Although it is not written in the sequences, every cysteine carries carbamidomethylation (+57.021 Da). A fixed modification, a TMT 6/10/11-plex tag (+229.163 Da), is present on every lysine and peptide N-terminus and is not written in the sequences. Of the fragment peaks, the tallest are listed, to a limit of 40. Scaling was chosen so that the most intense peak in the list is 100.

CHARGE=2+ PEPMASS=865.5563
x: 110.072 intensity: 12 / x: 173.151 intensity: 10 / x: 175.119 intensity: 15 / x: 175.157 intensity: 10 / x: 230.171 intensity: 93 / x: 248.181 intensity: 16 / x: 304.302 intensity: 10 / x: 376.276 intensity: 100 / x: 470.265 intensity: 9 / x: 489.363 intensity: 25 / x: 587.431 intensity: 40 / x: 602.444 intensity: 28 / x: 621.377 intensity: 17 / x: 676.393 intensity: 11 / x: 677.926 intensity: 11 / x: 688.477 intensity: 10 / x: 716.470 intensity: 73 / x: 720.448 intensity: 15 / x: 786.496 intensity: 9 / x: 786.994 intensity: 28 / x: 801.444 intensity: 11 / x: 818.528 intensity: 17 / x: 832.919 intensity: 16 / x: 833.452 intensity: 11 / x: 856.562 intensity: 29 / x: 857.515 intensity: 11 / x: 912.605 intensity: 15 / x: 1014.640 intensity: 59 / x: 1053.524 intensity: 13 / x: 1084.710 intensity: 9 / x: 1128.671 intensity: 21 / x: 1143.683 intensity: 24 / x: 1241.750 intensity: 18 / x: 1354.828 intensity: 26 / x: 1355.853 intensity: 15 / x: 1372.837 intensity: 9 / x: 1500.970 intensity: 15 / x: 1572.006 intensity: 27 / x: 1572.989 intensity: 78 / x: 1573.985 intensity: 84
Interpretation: KEPVSELLK
Certainty: almost certain, 99%
Modified residues: only the fixed ones
Calculated monoisotopic mass: 1729.0958 Da
Mass error: +1.3 ppm
Matched intensity: 58%
Bonds covered: 6 of 8
Source protein: Cathepsin D (Ctsd, P24268)
Position in protein: 64-72
Species: Rattus norvegicus
Cleavage: one end was not made by the enzyme
Peak identities: y1 +K (376.276), y2 +L (489.363), y3 +L (602.444), y5 +SE (818.528), y7 +PV (1014.640), y8 +E (1143.683), b1 +K (587.431), b2 +E (716.470), b4 +PV (912.605), b6 +SE (1128.671), b7 +L (1241.750), b7^2 (621.377), b8 +L (1354.828), b8^2 (677.926), a2 (688.477), prec-18^2 (856.562), whole tag (230.171)

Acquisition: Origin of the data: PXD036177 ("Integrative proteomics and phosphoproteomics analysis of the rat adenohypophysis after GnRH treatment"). This one is from Rattus norvegicus. The sample: material: adenohypophysis; multiplexed conditions: negative control and GnRH (gonadorelin) treated. The proteins underwent trypsin digestion. Acquisition: HCD on Q Exactive HF.